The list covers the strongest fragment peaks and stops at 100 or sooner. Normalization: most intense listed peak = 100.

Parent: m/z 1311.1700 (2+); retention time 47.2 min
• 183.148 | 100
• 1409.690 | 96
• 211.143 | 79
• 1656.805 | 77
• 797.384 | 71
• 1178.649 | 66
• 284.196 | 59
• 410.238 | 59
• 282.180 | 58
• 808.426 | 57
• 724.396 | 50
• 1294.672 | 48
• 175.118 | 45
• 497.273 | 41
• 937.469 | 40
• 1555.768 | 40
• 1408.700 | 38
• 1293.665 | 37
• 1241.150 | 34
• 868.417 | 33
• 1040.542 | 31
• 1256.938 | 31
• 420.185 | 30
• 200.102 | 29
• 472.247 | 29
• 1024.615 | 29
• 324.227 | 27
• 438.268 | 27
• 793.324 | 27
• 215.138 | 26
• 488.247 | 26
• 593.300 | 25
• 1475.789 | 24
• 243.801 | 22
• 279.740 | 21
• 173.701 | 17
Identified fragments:
183.15,a2
211.14,b2
1656.81,y14
1178.65,y10
410.24,b4
282.18,b3
808.43,y7
724.40,b7
1294.67,y11 isotope
175.12,y1
497.27,b5
937.47,y8
1555.77,y13
1408.70,y12
1293.67,y11
200.10,internal-AQ
215.14,internal-IT
593.30,b6-H2O
Peptide: (+26)-ALAQSNIQITFDDLKEFTSNAIR
Match confidence: fairly confident
Precursor mass error: -9.2 ppm
Share of listed intensity explained: 59%
Bonds covered: 13 of 22
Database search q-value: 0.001
Protein match: Trigger factor, N-terminal domain protein (Fjoh_1701, A5FJ86)
Location: 349-371
Protein's organism: Flavobacterium johnsoniae

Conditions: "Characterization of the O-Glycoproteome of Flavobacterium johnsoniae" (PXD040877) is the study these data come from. Organism of origin: Flavobacterium johnsoniae UW101. Sample conditions: strain: UW101; material: soluble fraction; extract: SDS-PAGE gel bands, trypsin digest. Digested with trypsin. The spectra were recorded on Orbitrap Fusion Lumos.